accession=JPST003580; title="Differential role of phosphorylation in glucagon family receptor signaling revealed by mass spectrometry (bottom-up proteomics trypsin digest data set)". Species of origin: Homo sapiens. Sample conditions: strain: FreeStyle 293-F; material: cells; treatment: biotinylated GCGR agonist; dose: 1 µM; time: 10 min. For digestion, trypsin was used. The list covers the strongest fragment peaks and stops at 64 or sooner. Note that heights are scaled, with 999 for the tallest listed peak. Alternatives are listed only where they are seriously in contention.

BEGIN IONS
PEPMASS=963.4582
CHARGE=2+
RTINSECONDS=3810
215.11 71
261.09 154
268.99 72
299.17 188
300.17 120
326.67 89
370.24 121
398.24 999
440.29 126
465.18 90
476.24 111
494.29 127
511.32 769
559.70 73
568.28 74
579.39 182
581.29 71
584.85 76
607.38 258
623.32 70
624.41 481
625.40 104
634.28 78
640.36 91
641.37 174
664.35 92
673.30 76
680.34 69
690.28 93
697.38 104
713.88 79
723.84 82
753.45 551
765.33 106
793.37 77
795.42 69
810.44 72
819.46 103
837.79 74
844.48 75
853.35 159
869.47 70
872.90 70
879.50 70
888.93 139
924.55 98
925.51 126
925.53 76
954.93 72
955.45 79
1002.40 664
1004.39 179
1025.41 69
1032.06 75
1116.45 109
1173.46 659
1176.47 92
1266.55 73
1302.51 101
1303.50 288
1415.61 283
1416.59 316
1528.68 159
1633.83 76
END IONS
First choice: AINVLLEGNPDTHSWEM [firm]
Cleavages seen: 9 of 16
Protein's organism: Homo sapiens
Precursor neutral mass: 1924.902 Da
Cleavage: one end was not made by the enzyme
Peaks accounted for: {"y3+": 465.18, "y8+": 1002.40, "y9+": 1116.45, "y10+": 1173.46, "y11+": 1302.51, "y13+": 1528.68, "b3+": 299.17, "b4+": 398.24, "b5+": 511.32, "b6+": 624.41, "b7+": 753.45, "b16++": 888.93, "y2-H2O+": 261.09, "b5-NH3+": 494.29, "b6-NH3+": 607.38, "prec-NH3++": 954.93, "int. INVL": 440.29}